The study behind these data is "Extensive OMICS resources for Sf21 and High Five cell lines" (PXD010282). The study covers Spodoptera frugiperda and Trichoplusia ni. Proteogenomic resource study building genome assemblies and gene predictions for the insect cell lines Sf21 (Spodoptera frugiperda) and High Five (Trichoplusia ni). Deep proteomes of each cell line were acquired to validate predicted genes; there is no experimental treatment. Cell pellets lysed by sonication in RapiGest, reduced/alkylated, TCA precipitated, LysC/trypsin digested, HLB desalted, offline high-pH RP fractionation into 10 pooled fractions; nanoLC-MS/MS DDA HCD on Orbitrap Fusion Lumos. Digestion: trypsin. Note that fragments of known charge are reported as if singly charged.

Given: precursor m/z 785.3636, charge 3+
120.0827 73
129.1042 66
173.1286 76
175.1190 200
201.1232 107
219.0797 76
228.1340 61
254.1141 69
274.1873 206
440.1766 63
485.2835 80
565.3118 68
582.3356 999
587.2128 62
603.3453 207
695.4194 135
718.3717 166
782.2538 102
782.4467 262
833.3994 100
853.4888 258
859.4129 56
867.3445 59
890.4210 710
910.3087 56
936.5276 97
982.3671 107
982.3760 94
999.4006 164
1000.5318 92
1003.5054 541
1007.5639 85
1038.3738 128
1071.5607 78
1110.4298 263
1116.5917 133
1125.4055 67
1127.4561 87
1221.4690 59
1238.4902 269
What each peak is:
* 175.1190 = y1
* 274.1873 = y2
* 603.3453 = y5
* 718.3717 = y6
* 833.3994 = y7
* 890.4210 = y8
* 1003.5054 = y9
* 1116.5917 = y10
* 201.1232 = b2
* 867.3445 = b8
* 982.3760 = b9
* 1110.4298 = b10
* 1238.4902 = b11
* 1221.4690 = b11-17
* 173.1286 = a2
Best hit: LSPHDDSDDQQILGDDTVEVR (secure, 99%)
Molecular formula: C96H152N28O41; Calculated mass: 2353.0670 Da; Precursor error: +0.8 ppm; Cleavages seen: 12 of 20; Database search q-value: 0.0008; Precursor neutral mass: 2353.069 Da; Residues the ladder does not order: L1-S2, P3-D8, T17-E19